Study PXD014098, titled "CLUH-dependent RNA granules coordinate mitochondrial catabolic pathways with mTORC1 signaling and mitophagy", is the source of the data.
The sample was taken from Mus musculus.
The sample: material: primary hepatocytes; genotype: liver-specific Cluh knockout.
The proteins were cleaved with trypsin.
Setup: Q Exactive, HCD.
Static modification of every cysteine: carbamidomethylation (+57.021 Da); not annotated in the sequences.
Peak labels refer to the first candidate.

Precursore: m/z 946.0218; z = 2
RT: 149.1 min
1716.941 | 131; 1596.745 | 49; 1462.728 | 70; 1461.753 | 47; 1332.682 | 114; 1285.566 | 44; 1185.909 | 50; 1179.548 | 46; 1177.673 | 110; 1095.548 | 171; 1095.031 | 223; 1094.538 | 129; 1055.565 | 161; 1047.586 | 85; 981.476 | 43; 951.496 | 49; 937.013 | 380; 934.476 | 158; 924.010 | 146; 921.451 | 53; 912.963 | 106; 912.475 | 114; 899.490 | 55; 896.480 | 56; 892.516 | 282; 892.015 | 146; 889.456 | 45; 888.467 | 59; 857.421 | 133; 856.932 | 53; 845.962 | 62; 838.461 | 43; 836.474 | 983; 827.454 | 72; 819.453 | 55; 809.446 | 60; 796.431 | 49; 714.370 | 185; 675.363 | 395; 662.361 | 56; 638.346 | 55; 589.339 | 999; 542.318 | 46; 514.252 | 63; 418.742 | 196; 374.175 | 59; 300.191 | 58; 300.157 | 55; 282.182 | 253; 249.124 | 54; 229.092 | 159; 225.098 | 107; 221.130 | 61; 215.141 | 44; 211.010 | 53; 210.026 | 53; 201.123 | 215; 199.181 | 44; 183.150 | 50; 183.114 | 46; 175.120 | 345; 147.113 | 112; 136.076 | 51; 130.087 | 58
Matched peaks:
  175.120 y(1)
  836.474 y(6)
  951.496 y(7)
  1177.673 y(9)
  589.339 y(9)²⁺
  675.363 y(11)²⁺
  796.431 y(13)²⁺
  845.962 y(14)²⁺
  896.480 y(15)²⁺
  201.123 b(2)
  300.191 b(3)
  542.318 b(5)
  714.370 b(7)
  827.454 b(8)
  1055.565 b(10)
  1716.941 b(15)
  819.453 y(6)-NH3
  934.476 y(7)-NH3
  638.346 y(10)-NH3²⁺
  1332.682 y(11)-NH3
  1461.753 y(12)-NH3
  183.114 b(2)-H2O
  282.182 b(3)-H2O
  809.446 b(8)-H2O
  937.013 precursor-H2O²⁺
  300.157 LEG internal
  136.076 immonium Y
Matches: {"VTVLEGDILDTQYLRR": "99%"}
Modified residues: none
Precursor error: +4.2 ppm
Matched intensity: 61%
Bond coverage: 9 of 15
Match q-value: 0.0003
Measured neutral mass: 1890.029 Da